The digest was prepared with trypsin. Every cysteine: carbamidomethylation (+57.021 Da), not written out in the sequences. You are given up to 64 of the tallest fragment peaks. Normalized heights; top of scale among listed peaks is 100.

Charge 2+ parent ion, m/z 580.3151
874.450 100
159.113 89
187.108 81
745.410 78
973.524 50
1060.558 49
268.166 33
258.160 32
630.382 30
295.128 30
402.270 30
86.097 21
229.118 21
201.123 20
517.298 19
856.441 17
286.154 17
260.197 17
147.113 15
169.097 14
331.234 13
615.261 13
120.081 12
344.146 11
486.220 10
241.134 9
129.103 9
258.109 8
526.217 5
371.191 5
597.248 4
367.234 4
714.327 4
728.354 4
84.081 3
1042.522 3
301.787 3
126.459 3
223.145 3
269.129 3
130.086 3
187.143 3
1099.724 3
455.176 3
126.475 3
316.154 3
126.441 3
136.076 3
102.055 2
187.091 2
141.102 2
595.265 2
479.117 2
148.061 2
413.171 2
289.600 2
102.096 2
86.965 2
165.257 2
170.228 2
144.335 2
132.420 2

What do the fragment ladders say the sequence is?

Precursor m/z 580.3151 at 2+ works out to 1158.616 Da neutral mass.

y ladder, starting at 19.018 for water plus a proton, read from the C-terminus:
y1 147.113: +128.095 = K
y2 260.197: +113.084 = L/I
y3 331.234: +71.037 = A
y4 402.270: +71.036 = A
y5 517.298: +115.028 = D
y6 630.382: +113.084 = L/I
y7 745.410: +115.028 = D
y8 874.450: +129.040 = E
y9 973.524: +99.074 = V
y10 1060.558: +87.034 = S
Last y -> MH+ (whole peptide): 99.06 = V

Result: VSVEDLDAALK, 1158.613 Da (calculated). The ladders do not distinguish L from I.

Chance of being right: 0.99
Ion assignments: immonium K-17 (84.08); immonium L/I (86.10); immonium E (102.06); y1-18 (129.10); y1-17 (130.09); y1 (147.11); a2 (159.11); b2-18 (169.10); b2 (187.11); VE-28 internal (201.12); VE internal (229.12); DAA internal (258.11); y2 (260.20); b3-18 (268.17); y3 (331.23); VED internal (344.15); LDAA internal (371.19); y4 (402.27); y5 (517.30); y6 (630.38); y7 (745.41); y8-18 (856.44); y8 (874.45); y9 (973.52); y10 (1060.56)